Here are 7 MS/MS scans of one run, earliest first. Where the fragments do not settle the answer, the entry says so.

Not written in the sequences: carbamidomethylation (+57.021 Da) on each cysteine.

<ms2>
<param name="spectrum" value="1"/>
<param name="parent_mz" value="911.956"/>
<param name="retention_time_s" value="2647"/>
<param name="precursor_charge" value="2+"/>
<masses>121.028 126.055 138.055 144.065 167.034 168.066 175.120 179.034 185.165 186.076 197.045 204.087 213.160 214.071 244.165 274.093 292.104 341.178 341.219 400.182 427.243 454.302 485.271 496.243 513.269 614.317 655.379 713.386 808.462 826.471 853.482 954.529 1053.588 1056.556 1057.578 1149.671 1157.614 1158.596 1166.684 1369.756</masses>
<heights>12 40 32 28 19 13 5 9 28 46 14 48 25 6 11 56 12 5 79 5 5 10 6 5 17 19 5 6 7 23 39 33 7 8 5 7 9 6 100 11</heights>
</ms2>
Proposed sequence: IVTPTSNLPPK with O-linked sugar of composition HexNAc1Hex1NeuAc1 (+656.228 Da); the site is not settled
ID confidence: probable, 90%
Fragment matches: 138.055 HexNAc fragment oxonium, 144.065 HexNAc fragment oxonium, 168.066 HexNAc-2H2O oxonium, 185.165 a2, 186.076 HexNAc-H2O oxonium, 204.087 HexNAc oxonium, 213.160 b2, 244.165 y2, 274.093 NeuAc-H2O oxonium, 292.104 NeuAc oxonium, 341.219 y3, 400.182 internal PTSN, 427.243 y8^2, 454.302 y4, 513.269 internal PTSNL, 655.379 y6, 713.386 b7, 808.462 b8-H2O, 826.471 b8, 853.482 y8, 954.529 y9, 1053.588 y10, 1166.684 Y0, 1369.756 Y1

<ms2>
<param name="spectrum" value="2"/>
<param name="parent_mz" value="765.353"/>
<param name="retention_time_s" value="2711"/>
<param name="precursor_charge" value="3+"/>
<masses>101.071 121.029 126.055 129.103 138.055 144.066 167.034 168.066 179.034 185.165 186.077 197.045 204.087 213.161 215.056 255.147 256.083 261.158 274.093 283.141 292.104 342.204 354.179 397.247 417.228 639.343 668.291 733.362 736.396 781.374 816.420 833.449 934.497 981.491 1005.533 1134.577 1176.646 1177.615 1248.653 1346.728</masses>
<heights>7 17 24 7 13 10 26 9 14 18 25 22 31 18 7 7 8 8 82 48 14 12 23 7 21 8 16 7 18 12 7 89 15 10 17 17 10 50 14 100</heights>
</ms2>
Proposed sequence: VLEAT(O-HexNAc1Hex1NeuAc2)PPPHVMR
ID confidence: probable, 90%
Mods: O-linked sugar of composition HexNAc1Hex1NeuAc2 on T5
Residues the ladder does not order: V1-L2, P8-R12
Fragment matches: 138.055 HexNAc fragment oxonium, 144.066 HexNAc fragment oxonium, 168.066 HexNAc-2H2O oxonium, 185.165 a2, 186.077 HexNAc-H2O oxonium, 204.087 HexNAc oxonium, 213.161 b2, 274.093 NeuAc-H2O oxonium, 292.104 NeuAc oxonium, 342.204 b3, 417.228 y7^2, 639.343 y5, 736.396 y6, 816.420 y7-NH3, 833.449 y7, 934.497 y8, 1005.533 y9, 1134.577 y10, 1346.728 Y0

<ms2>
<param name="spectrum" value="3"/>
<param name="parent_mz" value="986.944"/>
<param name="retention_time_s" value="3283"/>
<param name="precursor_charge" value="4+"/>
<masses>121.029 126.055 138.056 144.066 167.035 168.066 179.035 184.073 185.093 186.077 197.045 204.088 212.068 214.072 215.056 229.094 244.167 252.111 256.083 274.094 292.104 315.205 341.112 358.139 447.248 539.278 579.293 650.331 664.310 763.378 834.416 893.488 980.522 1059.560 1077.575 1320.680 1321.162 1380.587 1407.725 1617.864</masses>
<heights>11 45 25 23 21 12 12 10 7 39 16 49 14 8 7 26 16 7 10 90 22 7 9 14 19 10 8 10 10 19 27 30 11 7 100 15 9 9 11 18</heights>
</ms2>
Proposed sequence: no confident match

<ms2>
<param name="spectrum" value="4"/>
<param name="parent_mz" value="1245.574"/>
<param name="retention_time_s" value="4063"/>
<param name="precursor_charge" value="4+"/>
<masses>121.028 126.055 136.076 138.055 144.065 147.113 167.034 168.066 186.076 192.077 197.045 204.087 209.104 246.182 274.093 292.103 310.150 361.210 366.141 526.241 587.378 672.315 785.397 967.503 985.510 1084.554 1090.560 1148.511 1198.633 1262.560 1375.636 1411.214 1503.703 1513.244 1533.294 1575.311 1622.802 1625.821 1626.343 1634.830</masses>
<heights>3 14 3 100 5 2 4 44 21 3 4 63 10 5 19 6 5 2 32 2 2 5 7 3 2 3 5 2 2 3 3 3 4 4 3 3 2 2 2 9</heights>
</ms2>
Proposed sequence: AHTSFQISLN(HexNAc4Hex5NeuAc1)VSYTGSRPTSNMVIIDVK
ID confidence: probable, 90%
Mods: an N-glycan of composition HexNAc4Hex5NeuAc1 on N10
Residues the ladder does not order: A1-H2, S4-Q6, S8-L9, N10-V11, S12-V23
Fragment matches: 136.076 imm(Y), 138.055 HexNAc fragment oxonium, 144.065 HexNAc fragment oxonium, 147.113 y1, 168.066 HexNAc-2H2O oxonium, 186.076 HexNAc-H2O oxonium, 204.087 HexNAc oxonium, 209.104 b2, 246.182 y2, 274.093 NeuAc-H2O oxonium, 292.103 NeuAc oxonium, 310.150 b3, 361.210 y3, 366.141 HexHexNAc oxonium, 526.241 b5-H2O, 587.378 y5, 672.315 b6, 785.397 b7, 967.503 b9-H2O, 985.510 b9, 1198.633 b11, 1533.294 Y0^2, 1634.830 Y1^2

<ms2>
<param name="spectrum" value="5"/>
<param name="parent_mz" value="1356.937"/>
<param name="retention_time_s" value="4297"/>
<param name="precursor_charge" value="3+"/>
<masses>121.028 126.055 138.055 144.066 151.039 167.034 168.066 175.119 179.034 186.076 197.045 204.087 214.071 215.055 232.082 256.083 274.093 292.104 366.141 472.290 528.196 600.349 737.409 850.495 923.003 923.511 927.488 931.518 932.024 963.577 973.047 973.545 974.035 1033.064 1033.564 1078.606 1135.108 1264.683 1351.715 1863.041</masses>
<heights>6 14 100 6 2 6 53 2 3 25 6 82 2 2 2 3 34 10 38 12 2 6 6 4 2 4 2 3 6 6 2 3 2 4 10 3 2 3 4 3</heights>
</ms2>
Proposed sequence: VLAN(HexNAc4Hex5NeuAc2)LSWDILHQPSLR with an M+2 precursor
ID confidence: probable, 90%
Mods: an N-glycan of composition HexNAc4Hex5NeuAc2 on N4
Residues the ladder does not order: V1-L5, P13-L15
Fragment matches: 138.055 HexNAc fragment oxonium, 144.066 HexNAc fragment oxonium, 168.066 HexNAc-2H2O oxonium, 175.119 y1, 186.076 HexNAc-H2O oxonium, 204.087 HexNAc oxonium, 274.093 NeuAc-H2O oxonium, 292.104 NeuAc oxonium, 366.141 HexHexNAc oxonium, 472.290 y4, 528.196 Hex2HexNAc oxonium, 600.349 y5, 737.409 y6, 850.495 y7, 931.518 Y0^2, 932.024 Y0^2 13C, 963.577 y8, 1033.064 Y1^2, 1033.564 Y1^2 13C, 1078.606 y9, 1264.683 y10, 1351.715 y11

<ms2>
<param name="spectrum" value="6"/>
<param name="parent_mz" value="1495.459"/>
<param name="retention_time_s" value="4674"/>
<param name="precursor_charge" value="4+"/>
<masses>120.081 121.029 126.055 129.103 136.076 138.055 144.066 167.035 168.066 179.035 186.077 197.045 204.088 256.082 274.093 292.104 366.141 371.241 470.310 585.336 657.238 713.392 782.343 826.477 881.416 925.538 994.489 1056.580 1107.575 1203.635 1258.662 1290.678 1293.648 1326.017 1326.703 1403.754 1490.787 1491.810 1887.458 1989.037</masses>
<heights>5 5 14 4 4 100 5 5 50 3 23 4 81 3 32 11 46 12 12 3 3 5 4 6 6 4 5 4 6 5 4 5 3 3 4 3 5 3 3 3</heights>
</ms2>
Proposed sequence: no reliable match

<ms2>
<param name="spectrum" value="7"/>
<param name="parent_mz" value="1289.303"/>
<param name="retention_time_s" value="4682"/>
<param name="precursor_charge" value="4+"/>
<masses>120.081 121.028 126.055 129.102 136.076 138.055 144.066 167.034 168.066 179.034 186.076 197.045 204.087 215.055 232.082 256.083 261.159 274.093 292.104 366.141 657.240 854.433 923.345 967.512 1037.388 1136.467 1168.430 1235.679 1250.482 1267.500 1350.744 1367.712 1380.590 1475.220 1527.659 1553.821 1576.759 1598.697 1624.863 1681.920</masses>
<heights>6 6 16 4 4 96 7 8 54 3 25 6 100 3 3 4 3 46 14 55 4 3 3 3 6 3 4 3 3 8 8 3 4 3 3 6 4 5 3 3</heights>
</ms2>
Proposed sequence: no peptide assigned

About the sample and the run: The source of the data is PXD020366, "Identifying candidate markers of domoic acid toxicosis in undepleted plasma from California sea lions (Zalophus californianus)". The material is from Zalophus californianus. Recorded for this sample: material: plasma, undepleted. For digestion, trypsin was used. The instrument in this experiment was Orbitrap Fusion Lumos.